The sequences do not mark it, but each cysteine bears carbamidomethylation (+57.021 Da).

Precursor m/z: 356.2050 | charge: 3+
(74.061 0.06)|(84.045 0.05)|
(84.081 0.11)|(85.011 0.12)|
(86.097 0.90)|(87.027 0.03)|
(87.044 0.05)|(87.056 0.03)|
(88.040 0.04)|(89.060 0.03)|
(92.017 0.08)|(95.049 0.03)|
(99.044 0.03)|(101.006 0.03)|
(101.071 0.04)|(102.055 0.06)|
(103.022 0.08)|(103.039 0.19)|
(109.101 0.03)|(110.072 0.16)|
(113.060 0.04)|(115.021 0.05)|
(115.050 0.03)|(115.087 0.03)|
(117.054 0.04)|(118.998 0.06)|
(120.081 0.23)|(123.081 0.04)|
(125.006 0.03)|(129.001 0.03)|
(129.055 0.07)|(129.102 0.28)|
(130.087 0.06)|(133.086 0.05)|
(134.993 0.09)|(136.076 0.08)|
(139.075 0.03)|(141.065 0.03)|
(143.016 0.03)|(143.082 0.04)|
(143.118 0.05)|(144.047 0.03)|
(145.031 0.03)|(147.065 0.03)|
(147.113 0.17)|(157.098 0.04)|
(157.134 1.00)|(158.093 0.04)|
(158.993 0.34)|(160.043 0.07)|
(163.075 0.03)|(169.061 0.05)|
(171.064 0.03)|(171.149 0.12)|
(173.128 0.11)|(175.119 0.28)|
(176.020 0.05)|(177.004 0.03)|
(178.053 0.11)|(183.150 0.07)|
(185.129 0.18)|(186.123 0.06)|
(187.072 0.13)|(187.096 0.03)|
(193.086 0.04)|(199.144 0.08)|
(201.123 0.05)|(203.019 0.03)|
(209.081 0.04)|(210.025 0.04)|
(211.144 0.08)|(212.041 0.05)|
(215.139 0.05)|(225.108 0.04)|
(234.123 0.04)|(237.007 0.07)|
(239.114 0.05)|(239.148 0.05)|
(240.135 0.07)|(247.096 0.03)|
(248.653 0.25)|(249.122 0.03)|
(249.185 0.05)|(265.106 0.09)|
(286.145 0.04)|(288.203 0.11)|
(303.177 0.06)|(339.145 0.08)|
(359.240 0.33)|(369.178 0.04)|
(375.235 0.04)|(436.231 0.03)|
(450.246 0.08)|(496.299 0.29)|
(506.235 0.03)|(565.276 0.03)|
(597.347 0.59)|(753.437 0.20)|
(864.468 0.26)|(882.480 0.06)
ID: AIEGVTHALR (confident, 99%)
Elemental formula: C46H79N15O14; Cleavages seen: 7 of 9; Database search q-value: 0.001; Organism: Saccharomyces cerevisiae; Measured neutral mass: 1065.593 Da; Stretches of unproven order: A1-I2, G4-V5
Marked peaks:
mz,ion
175.119,y1+
288.203,y2+
359.240,y3+
496.299,y4+
248.653,y4++
597.347,y5+
753.437,y7+
882.480,y8+
185.129,b2+
158.093,y1-NH3+
864.468,y8-H2O+
157.134,a2+
129.102,int(GV-CO)
157.098,int(GV)
169.061,int(EG-H2O)
173.128,int(VT-CO)
187.072,int(EG)
201.123,int(VT)
239.114,int(TH)
74.061,T immonium
84.045,E-H2O immonium
86.097,L/I immonium
102.055,E immonium
110.072,H immonium

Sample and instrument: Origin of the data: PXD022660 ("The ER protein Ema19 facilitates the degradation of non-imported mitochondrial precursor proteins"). Organisms in this study: Chlamydomonas reinhardtii and Saccharomyces cerevisiae. Yeast grown in full glucose medium, glass-bead lysis, GFP-Trap pull-down, on-bead trypsin digest, C18 stage tips; 30 cm C18 column, 90 min gradient, Q Exactive HF, data-dependent top15 HCD. Protease for the digest: trypsin. Instrument: Q Exactive HF. Where isotope peaks gave a fragment's charge, it was converted to its singly charged m/z.